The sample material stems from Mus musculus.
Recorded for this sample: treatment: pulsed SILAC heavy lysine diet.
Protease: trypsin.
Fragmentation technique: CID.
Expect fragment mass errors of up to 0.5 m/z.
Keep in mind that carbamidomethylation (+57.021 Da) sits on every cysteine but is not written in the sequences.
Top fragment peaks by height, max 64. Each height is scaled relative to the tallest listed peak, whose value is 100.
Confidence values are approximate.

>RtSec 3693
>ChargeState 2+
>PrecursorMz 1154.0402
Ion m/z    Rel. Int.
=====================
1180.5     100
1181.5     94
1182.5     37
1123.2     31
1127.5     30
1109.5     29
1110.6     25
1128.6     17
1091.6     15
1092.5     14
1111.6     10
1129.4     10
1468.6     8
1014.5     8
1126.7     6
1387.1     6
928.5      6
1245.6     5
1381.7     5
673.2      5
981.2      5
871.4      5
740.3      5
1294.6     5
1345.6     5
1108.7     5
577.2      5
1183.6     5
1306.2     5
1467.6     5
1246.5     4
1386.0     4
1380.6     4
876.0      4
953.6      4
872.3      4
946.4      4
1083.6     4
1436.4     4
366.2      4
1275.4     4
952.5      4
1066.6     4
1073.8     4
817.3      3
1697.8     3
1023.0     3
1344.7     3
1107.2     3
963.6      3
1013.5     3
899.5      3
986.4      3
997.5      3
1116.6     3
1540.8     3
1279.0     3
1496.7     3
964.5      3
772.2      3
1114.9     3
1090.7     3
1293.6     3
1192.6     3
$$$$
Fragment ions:
m/z 577.2: y4
m/z 740.3: y5
m/z 871.4: y6
m/z 986.4: y7
m/z 1083.6: y8
m/z 1180.5: y9
m/z 1380.6: y11
m/z 1467.6: y12
m/z 1697.8: y14
m/z 1014.5: b10
m/z 1127.5: b11
m/z 997.5: b10-NH3
m/z 1109.5: b11-H2O
m/z 899.5: a9
m/z 1128.6: b11 M+1
m/z 1181.5: y9 M+1
First choice: LDGNPLTQ[Deamidated]SSLPPDMYECLR (65%); or LDGN[Deamidated]PLTQSSLPPDMYECLR (25%)
Localization is not certain.
Protein's organism: Mus musculus; Measured neutral mass: 2306.066 Da